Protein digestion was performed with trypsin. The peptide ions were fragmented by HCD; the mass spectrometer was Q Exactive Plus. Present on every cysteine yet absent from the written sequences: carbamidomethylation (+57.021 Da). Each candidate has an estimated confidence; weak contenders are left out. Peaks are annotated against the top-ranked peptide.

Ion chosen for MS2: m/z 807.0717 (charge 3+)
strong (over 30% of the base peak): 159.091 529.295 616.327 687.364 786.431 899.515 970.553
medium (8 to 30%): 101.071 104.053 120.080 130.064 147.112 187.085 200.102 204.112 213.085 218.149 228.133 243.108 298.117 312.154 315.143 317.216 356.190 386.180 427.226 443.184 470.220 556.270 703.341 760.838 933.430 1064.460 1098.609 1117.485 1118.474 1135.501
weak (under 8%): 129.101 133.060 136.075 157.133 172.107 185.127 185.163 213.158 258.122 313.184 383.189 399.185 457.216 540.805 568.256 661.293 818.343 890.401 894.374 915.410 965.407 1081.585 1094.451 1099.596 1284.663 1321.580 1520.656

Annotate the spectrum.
{"imm. W": 159.09, "y8": 786.43, "y7": 687.36, "y6": 616.33, "y9": 899.52, "y10": 970.55, "y5": 529.30, "b10": 1135.50, "int WQ": 315.14, "imm. Q": 101.07, "imm. M": 104.05, "int AWQ": 386.18, "b5": 556.27, "b2": 228.13, "b8": 933.43, "b3": 356.19, "int QA": 200.10, "y11": 1098.61, "y3": 317.22, "y2": 218.15, "imm. F": 120.08, "b10-H2O": 1117.49, "int PDV": 312.15, "b4": 427.23, "b6": 703.34, "int NQAE": 443.18, "int PD": 213.09, "int NQ": 243.11, "y1": 147.11, "b10-NH3": 1118.47, "b9": 1064.46, "int AW": 258.12, "b11": 1321.58, "y11-NH3": 1081.59, "y1-H2O": 129.10, "int PDVA": 383.19, "int QA-CO": 172.11, "int IV-CO": 185.16, "y11-H2O 2+": 540.81, "int AI-CO": 157.13, "int IV": 213.16, "int QAI": 313.18, "b8-H2O": 915.41, "int AI": 185.13, "int SPDV": 399.19, "int AWQA": 457.22}

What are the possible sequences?
  INQAEFTEMAWQAIVASPDVAK | 99%

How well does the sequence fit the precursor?
Referenced to the computed m/z of 807.0703, the error is +1.8 ppm.